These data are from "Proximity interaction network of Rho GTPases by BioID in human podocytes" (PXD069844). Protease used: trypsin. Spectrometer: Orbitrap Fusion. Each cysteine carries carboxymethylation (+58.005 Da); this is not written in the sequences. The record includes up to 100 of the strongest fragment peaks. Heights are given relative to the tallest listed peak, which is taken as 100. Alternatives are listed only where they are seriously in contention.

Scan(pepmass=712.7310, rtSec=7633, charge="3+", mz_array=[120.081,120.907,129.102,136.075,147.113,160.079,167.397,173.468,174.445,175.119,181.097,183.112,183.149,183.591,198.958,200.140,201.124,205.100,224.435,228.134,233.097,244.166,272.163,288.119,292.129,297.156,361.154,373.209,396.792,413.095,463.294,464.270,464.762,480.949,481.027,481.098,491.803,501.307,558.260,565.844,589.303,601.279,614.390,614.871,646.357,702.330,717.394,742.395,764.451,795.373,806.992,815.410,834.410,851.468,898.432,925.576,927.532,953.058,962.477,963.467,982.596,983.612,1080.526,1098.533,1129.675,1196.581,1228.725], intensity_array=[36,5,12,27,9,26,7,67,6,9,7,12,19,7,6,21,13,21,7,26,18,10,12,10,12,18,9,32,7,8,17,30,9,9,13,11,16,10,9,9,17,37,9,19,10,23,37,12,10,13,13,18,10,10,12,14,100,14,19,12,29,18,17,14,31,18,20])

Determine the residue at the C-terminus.
Lysine, K.

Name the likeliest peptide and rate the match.
MTYQSIAIVFGPTLLKPEK (99%)

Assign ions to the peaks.
imm F = 120.08; y3 = 373.21; y10 = 1129.68; y9 = 982.60; imm Y = 136.08; a2 = 205.10; y11 = 1228.73; y11++ = 614.87; b2 = 233.10; y8++ = 463.29; y9++ = 491.80; y8 = 925.58; y15++ = 806.99; b7 = 795.37; y1-H2O = 129.10; int(SIA) = 272.16; y4 = 501.31; y1 = 147.11; y5 = 614.39

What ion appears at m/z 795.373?
m/z 795.373 is b7: the first 7 residues (MTYQSIA), charge 1+.

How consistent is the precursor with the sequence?
Expected m/z 712.7306; deviation +0.5 ppm.

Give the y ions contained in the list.
y1, y3, y4, y5, y8, y9, y10, y11 and y15.

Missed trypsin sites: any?
None present.